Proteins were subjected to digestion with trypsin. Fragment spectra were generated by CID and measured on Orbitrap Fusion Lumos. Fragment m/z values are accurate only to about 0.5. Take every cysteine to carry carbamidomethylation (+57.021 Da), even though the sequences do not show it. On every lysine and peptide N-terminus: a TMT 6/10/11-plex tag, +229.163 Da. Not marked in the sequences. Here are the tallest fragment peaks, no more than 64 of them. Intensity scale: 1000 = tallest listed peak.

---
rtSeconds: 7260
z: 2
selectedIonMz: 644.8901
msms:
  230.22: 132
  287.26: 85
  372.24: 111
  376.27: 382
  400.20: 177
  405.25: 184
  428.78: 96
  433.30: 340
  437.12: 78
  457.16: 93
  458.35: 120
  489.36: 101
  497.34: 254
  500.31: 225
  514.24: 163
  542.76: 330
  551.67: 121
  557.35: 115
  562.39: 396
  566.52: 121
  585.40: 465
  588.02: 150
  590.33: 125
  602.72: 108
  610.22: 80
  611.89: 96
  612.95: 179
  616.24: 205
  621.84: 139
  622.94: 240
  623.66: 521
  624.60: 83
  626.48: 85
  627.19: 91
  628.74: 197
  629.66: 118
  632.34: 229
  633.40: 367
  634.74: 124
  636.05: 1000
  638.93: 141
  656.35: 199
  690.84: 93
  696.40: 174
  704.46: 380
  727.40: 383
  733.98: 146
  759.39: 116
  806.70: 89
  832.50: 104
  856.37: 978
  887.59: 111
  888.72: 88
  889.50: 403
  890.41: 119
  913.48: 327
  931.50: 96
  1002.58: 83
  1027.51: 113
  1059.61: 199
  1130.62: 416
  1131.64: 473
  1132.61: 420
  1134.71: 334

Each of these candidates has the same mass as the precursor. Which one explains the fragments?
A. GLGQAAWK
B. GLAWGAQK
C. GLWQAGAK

Option A, GLGQAAWK.

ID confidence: almost certain, 99%
Annotated peaks:
m/z 287.26: b1
m/z 372.24: a2
m/z 376.27: y1
m/z 400.20: b2
m/z 457.16: b3
m/z 557.35: a4
m/z 562.39: y2
m/z 585.40: b4
m/z 633.40: y3
m/z 636.05: parent-H2O++
m/z 656.35: b5
m/z 704.46: y4
m/z 727.40: b6
m/z 832.50: y5
m/z 889.50: y6
m/z 890.41: y6 iso1
m/z 913.48: b7
m/z 1002.58: y7